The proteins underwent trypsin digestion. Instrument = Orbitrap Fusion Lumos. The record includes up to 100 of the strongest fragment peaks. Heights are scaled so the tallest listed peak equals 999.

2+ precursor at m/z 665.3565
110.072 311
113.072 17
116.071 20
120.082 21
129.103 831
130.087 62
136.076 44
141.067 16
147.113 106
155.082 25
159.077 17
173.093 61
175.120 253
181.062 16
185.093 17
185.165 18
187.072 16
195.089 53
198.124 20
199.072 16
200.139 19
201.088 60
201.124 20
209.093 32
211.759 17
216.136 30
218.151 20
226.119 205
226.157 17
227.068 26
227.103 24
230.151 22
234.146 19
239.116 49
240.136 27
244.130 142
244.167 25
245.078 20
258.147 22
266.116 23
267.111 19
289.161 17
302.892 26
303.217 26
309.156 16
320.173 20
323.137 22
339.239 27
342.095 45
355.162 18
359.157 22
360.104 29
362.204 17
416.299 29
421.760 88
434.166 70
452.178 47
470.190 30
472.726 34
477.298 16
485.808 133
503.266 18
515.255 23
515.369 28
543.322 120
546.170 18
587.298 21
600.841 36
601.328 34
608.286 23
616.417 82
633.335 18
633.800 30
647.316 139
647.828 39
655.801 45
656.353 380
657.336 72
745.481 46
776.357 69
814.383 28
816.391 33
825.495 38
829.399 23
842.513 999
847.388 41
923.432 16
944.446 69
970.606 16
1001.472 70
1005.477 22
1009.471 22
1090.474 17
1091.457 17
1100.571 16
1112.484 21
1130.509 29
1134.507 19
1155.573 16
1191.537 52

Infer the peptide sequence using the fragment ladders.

The precursor, m/z 665.3565 with charge state 2+, has neutral mass 1328.698 Da.

y series (read from the C-terminus; start 19.018, water plus a proton):
y1 175.120: +156.102 = R
y2 303.217: +128.097 = K
y3 416.299: +113.082 = L/I
y4 515.369: +99.070 = V
y5 616.417: +101.048 = T
y7 842.513: +226.096 = a gap consistent with E + P
y8 970.606: +128.093 = K
How far from the last y ion to MH+? 359.10 = a stretch that the mass alone does not identify

Beginning at a proton (1.007), read the b ions from the N-terminus:
b2 245.078: +244.071 = a gap consistent with D + E, or M(+15.99) + P
b3 360.104: +115.026 = D

The steps fix (244.071 Da)DK(226.096 Da)TVLKR, where a mass stands for residues that they leave open. L stands for leucine or isoleucine, which have the same mass.

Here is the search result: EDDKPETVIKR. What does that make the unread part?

ED accounts for the 244.071 gap (calc. 244.070).
PE accounts for the 226.096 gap (calc. 226.095).
Peptide mass: 1328.694 Da (calculated).

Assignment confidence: 0.99
Fragment annotation: 842.513 -> y7 | 656.353 -> p-18^2+ | 175.120 -> y1 | 485.808 -> y8^2+ | 543.322 -> y9^2+ | 421.760 -> y7^2+ | 616.417 -> y5 | 342.095 -> b3-18 | 600.841 -> y10^2+ | 470.190 -> b4-18 | 416.299 -> y3 | 360.104 -> b3 | 515.369 -> y4 | 227.068 -> b2-18 | 303.217 -> y2 | 359.157 -> internal DDK | 245.078 -> b2 | 477.298 -> y8-17^2+ | 970.606 -> y8